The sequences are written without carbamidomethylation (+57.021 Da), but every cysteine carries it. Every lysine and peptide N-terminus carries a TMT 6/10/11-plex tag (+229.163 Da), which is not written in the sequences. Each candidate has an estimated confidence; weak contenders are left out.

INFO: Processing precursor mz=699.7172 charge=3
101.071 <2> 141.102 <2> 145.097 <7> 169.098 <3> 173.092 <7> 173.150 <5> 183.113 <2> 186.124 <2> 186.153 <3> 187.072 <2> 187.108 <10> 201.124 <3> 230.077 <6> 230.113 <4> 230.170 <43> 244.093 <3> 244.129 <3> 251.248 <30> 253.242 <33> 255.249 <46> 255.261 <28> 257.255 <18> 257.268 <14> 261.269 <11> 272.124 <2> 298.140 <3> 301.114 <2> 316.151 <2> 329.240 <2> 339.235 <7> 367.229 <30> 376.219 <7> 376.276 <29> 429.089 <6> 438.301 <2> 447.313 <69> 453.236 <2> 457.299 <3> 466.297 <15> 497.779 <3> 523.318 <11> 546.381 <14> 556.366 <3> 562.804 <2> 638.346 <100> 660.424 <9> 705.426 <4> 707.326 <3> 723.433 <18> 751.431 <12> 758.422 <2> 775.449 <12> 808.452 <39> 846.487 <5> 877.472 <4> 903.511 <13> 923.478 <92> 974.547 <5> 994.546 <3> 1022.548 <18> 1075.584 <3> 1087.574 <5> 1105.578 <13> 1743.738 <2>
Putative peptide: HVGDLGN(deam)VTAGADNVAK (prob. 99%)
Modifications: deamidation on N7
Calculated monoisotopic mass: 2096.1268 Da
Mass error: +1.4 ppm
Backbone bonds with an ion: 16 of 16
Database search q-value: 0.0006
Protein: Superoxide dismutase [Cu-Zn] (A0A3Q2EED7)
Location: 81-97
Protein's organism: Cyprinodon variegatus
Precursor neutral mass: 2096.130 Da
Order not fixed by the main ion series: none
What each peak is:
145.097 → TA-CO internal
173.092 → TA internal
183.113 → VT-H2O internal
187.072 → AD internal
201.124 → VT internal
230.077 → DN internal
230.113 → TAG internal
230.170 → tag ion
244.093 → GAD internal
272.124 → VGD internal
298.140 → N(deam)VT-H2O internal
301.114 → ADN internal
316.151 → N(deam)VT internal
339.235 → a1
367.229 → b1
376.219 → b5²⁺
376.276 → y1
438.301 → a2
447.313 → y2
453.236 → b7-H2O²⁺
466.297 → b2
523.318 → b3
546.381 → y3
638.346 → b4
660.424 → y4
723.433 → a5
751.431 → b5
758.422 → y5-NH3
775.449 → y5
808.452 → b6
846.487 → y6
903.511 → y7
923.478 → b7
974.547 → y8
994.546 → a8
1022.548 → b8
1075.584 → y9
1105.578 → b9-H2O

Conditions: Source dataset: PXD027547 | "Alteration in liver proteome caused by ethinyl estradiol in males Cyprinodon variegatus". This one is from Cyprinodon variegatus. Sample details: run type: fraction series; material: liver; sex: male; TMT mix: 5 ethinyl estradiol 100 ng/L pools and 5 solvent control (DMSO) pools; time: 7 days exposure. For digestion, trypsin was used. The experiment used LTQ Orbitrap Elite as its mass spectrometer.